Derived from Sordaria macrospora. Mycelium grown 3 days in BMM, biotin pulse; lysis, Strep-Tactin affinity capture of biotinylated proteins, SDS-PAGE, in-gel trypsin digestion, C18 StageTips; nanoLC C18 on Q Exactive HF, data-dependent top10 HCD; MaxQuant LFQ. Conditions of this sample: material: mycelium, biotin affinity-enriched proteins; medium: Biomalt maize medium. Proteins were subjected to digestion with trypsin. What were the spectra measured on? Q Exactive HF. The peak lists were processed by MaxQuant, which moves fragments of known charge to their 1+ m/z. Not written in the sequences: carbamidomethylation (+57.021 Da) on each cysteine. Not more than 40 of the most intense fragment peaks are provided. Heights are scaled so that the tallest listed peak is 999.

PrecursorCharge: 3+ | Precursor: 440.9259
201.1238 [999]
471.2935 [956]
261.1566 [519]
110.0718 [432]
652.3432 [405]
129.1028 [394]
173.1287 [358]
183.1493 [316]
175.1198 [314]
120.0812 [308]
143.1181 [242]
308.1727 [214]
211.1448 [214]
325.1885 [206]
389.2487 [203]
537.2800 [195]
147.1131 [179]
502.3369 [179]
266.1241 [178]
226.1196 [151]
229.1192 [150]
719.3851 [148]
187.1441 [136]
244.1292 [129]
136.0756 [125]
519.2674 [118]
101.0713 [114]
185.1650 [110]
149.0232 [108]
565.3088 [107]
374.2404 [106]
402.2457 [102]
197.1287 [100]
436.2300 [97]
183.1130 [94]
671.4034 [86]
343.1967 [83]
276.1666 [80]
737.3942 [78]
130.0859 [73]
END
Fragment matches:
ion	m/z
y1 +K	147.11
y2 +N	261.16
y3 +L	374.24
y4 +P	471.29
y6 +SI	671.40
b3 +GIH	308.17
b4 +Q	436.23
b5 +T	537.28
b7 +IS	737.39
y1-H2O	129.10
y1-NH3	130.09
y2-NH3	244.13
b5-H2O	519.27
b7-H2O	719.39
a2	143.12
int(PLN)	325.19
int(QTI)	343.20
imm(Q)	101.07
imm(H)	110.07
Top candidate: GIHQTISIPLNK (confident)
Formula: C59H101N17O17
Calculated monoisotopic mass: 1319.7561 Da
Precursor mass error: -0.2 ppm
Explained intensity: 48%
Bond coverage: 9 of 11
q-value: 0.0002
Protein match: N-acetyltransferase domain-containing protein (SMACR_01258, A0A8S8ZUM6)
Taxon: Sordaria macrospora
Observed mass: 1319.756 Da
Order not shown by the fragments: G1-H3